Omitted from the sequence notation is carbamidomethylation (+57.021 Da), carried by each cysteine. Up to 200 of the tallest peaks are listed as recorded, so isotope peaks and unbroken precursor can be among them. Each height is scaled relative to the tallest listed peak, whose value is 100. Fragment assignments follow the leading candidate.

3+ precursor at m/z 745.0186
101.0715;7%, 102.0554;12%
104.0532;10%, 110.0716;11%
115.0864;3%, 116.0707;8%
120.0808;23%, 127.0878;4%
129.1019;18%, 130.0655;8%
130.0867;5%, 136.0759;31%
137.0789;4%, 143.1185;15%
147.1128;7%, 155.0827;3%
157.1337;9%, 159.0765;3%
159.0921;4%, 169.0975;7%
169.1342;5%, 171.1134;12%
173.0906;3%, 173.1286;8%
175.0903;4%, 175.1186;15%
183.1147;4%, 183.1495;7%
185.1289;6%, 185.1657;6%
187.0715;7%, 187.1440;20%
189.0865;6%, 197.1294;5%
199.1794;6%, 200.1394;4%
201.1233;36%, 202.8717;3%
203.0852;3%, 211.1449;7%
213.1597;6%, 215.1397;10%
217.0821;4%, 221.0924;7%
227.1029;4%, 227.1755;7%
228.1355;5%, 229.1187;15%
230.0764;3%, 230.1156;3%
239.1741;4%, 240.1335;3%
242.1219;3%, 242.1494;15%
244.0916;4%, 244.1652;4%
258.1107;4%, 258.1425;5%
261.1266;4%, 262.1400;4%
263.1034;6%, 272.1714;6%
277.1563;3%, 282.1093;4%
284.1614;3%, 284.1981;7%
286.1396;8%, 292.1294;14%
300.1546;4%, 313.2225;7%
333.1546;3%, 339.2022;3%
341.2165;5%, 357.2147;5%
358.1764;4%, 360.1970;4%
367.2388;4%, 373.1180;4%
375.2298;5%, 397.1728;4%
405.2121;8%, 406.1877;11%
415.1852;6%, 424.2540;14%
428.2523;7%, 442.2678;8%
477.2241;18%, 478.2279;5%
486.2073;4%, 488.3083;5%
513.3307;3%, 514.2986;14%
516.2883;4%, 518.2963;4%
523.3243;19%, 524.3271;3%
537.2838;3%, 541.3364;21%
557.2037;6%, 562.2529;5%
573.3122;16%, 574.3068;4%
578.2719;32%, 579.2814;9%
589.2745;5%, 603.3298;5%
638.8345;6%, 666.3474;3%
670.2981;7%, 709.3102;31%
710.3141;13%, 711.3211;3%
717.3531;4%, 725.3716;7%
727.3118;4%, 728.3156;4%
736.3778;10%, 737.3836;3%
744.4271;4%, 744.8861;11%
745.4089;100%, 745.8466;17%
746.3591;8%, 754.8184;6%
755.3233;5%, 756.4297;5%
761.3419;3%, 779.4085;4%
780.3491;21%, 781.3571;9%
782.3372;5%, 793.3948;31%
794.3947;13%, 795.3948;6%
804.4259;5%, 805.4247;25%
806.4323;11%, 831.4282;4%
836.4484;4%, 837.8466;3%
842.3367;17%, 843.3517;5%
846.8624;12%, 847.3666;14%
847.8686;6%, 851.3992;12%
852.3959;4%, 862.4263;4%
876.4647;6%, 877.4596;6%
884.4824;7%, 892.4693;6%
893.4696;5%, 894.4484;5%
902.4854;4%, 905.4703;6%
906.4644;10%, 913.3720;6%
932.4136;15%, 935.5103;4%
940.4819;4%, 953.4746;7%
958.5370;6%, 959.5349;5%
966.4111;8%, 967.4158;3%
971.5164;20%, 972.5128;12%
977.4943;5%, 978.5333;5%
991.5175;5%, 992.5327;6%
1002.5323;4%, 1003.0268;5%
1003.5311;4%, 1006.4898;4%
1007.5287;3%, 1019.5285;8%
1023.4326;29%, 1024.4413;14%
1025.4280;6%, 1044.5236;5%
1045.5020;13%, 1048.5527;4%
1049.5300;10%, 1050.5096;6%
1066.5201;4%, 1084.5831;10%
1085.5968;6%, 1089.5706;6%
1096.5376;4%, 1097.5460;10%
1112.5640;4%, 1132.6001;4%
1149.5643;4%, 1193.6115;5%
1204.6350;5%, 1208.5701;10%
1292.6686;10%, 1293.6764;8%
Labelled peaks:
| m/z | ion |
|---|---|
| 578.2719 | y5 |
| 709.3102 | y6 |
| 1023.4326 | y10 |
| 780.3491 | y7 |
| 541.3364 | b6 |
| 523.3243 | b6-H2O |
| 477.2241 | y4 |
| 242.1494 | b3 |
| 175.1186 | y1 |
| 847.3666 | y16++ M+1 |
| 424.2540 | b5-H2O |
| 1024.4413 | y10 M+1 |
| 710.3141 | y6 M+1 |
| 846.8624 | y16++ |
| 851.3992 | y8 |
| 406.1877 | y3 |
| 1097.5460 | b11 |
| 104.0532 | imm(M) |
| 781.3571 | y7 M+1 |
| 157.1337 | a2 |
| 966.4111 | y9 |
| 286.1396 | internal IGD |
| 442.2678 | b5 |
| 313.2225 | a4 |
| 754.8184 | y14++ |
| 185.1289 | b2 |
| 557.2037 | internal PSPDC |
| 847.8686 | y16++ M+2 |
| 258.1425 | internal GVT |
| 341.2165 | b4 |
| 357.2147 | internal GVTV |
| 478.2279 | y4 M+1 |
| 755.3233 | y14++ M+1 |
| 397.1728 | internal PSPD |
| 852.3959 | y8 M+1 |
| 258.1107 | internal DAA |
| 373.1180 | internal PDC |
| 244.0916 | internal GDA |
| 837.8466 | y16-H2O++ |
| 524.3271 | b6-H2O M+1 |
| 967.4158 | y9 M+1 |
| 711.3211 | y6 M+2 |
| 284.1614 | internal VPS |
| 240.1335 | internal GVT-H2O |
Possible peptides:
  AIGVTVPSPDCIGDAAMTAACR | 99%
Modifications: only the fixed ones
Monoisotopic mass: 2232.0337 Da
Intensity explained: 27%
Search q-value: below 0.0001
Precursor neutral mass: 2232.034 Da

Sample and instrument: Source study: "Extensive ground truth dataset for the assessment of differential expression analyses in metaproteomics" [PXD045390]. Digest: trypsin. Fragmentation was carried out by HCD, with Orbitrap Exploris 480 as the instrument.